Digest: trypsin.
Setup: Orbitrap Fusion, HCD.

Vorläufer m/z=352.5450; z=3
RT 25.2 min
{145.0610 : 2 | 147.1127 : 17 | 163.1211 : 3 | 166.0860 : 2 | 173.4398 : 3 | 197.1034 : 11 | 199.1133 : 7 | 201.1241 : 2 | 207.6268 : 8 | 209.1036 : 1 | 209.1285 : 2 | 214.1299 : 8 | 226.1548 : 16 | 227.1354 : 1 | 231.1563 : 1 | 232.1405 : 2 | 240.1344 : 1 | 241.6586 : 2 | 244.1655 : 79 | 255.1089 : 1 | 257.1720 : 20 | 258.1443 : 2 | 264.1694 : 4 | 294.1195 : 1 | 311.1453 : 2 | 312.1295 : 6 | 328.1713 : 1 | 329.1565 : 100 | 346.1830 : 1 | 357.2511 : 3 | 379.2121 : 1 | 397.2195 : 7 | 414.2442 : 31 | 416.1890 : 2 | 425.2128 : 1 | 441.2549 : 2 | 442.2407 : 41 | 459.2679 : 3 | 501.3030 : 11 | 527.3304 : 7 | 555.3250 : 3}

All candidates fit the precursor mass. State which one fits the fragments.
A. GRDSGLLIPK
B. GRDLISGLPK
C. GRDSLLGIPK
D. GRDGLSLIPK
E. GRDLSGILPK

Candidate B: GRDLISGLPK. Compare the matched b and y ions: 6 for A, 8 for B, 6 for C, 5 for D and 6 for E.

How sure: 99%
Annotated peaks: 145.0610 internal-SG; 147.1127 y1; 197.1034 b2-17; 201.1241 internal-IS; 214.1299 b2; 226.1548 y2-18; 240.1344 internal-ISG-18; 244.1655 y2; 258.1443 internal-ISG; 311.1453 b3-18; 312.1295 b3-17; 329.1565 b3; 357.2511 y3; 414.2442 a4; 425.2128 b4-17; 442.2407 b4; 501.3030 y5; 527.3304 a5; 555.3250 b5